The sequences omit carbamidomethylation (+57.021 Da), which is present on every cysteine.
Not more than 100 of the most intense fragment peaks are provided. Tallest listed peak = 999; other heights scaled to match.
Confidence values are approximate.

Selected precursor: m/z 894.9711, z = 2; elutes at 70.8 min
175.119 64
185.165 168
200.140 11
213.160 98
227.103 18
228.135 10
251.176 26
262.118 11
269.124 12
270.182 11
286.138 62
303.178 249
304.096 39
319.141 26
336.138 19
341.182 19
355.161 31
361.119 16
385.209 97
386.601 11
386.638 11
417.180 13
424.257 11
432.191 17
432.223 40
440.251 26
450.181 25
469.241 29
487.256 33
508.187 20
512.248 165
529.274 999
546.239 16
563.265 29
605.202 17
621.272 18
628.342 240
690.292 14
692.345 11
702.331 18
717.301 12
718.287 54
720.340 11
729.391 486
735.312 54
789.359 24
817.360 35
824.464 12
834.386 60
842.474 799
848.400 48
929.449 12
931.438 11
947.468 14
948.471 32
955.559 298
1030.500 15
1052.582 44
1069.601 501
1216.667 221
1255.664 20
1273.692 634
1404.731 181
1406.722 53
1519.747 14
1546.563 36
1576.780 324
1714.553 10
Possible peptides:
1. VLGDMGFNILTVPEQR (confidence 0.50)
2. VLGDMGFNIITVPEQR (confidence 0.50)
Interpreted peaks under the best match:
175.119  y1
185.165  a2
200.140  NI-CO internal
213.160  b2
227.103  PE internal
228.135  NI internal
262.118  FN internal
270.182  b3
286.138  LGD internal
303.178  y2
304.096  GDM internal
319.141  GFN internal
336.138  MGF internal
355.161  PEQ internal
361.119  GDMG internal
385.209  b4
417.180  LGDM internal
432.223  y3
450.181  MGFN internal
512.248  y4-NH3
529.274  y4
628.342  y5
692.345  a7
702.331  b7-H2O
720.340  b7
729.391  y6
817.360  b8-NH3
824.464  y7-H2O
834.386  b8
842.474  y7
929.449  b9-H2O
947.468  b9
955.559  y8
1052.582  y9-NH3
1069.601  y9
1216.667  y10
1273.692  y11
1404.731  y12
1519.747  y13
1576.780  y14

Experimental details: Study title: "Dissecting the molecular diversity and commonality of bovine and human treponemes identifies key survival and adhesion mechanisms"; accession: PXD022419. Recorded for this sample: organism: Treponema phagedenis; material: cell pellet. Protein cleavage by trypsin. MS/MS acquired on Q Exactive.